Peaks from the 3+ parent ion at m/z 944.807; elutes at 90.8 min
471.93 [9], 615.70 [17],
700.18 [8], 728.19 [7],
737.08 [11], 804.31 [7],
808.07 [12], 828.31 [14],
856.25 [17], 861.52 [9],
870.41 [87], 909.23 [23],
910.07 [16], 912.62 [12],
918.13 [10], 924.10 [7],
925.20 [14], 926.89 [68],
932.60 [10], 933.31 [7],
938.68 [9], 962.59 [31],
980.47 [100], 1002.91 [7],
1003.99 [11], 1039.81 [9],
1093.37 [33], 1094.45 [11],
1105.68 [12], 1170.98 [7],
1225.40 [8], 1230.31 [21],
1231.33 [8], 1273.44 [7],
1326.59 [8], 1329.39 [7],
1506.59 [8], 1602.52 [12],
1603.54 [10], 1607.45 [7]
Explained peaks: 737.08 (y6) | 808.07 (y7) | 909.23 (y8) | 980.47 (y9) | 1093.37 (y10) | 1230.31 (y11) | 615.70 (y11++) | 1506.59 (y13) | 1607.45 (y14) | 804.31 (y14++) | 1002.91 (y17++) | 700.18 (b4) | 828.31 (b5) | 1225.40 (b8) | 1326.59 (b9) | 1602.52 (b11) | 870.41 (b12++) | 926.89 (b13++) | 962.59 (b14++) | 1105.68 (b17++) | 1170.98 (b18++) | 1273.44 (b20++) | 1329.39 (b21++) | 924.10 (b6-H2O) | 925.20 (b6-NH3) | 1003.99 (b15-H2O++) | 471.93 (b2 or b6++) | 918.13 (b13-H2O++ or b13-NH3++) | 1039.81 (b16-NH3++ or b16-H2O++) | 938.68 (precursor-H2O+++) | 910.07 (y8 M+1) | 1094.45 (y10 M+1) | 1231.33 (y11 M+1) | 1603.54 (b11 M+1)
Assignment: [+229.1629]-ELNNQNPWTFEHIATANMFGIR
Reliability: confident
Calculated mass: 2831.4016 Da
Bond coverage: 14 of 21
Protein: Large ribosomal subunit protein uL16m (Mrpl16, Q99N93)
Order not shown by the fragments: E1-N4, N6-W8, F10-E11, F19-G20

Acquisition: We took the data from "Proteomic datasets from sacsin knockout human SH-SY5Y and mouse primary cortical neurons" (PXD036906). The sample was taken from Mus musculus. The proteins underwent trypsin digestion. The spectra were recorded with CID fragmentation. MS2 resolution: low (0.5 m/z tolerance).